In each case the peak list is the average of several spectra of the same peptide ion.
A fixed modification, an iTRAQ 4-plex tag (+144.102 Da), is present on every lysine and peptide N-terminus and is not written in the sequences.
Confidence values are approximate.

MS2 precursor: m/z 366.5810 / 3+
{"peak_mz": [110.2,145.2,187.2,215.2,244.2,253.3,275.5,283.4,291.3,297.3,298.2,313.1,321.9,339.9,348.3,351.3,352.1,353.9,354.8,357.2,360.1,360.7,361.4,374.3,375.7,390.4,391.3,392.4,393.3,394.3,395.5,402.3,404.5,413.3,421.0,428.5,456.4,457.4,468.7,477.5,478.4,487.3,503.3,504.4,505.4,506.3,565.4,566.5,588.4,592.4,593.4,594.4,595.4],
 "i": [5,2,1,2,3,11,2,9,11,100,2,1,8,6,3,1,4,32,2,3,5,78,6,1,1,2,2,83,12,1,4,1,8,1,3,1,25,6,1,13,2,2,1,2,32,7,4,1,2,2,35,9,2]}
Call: LVVHITK, probability 0.60; else VLVHLTK, probability 0.25
Explained peaks (first sequence): immonium H at 110.2 | y_3²⁺ at 253.3 | y_1 at 291.3 | b_4²⁺ at 297.3 | y_4²⁺ at 321.9 | b_5²⁺ at 353.9 | b_2 at 357.2 | p-H2O³⁺ at 360.7 | y_2 at 392.4 | y_2+i at 393.3 | b_6²⁺ at 404.5 | y_6²⁺ at 421.0 | b_3 at 456.4 | b_3+i at 457.4 | y_3 at 505.4 | y_3+i at 506.3 | b_4 at 593.4 | b_4+i at 594.4

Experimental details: Sample from Arabidopsis thaliana. Which fragmentation method? CID. Expect fragment mass errors of up to 0.5 m/z.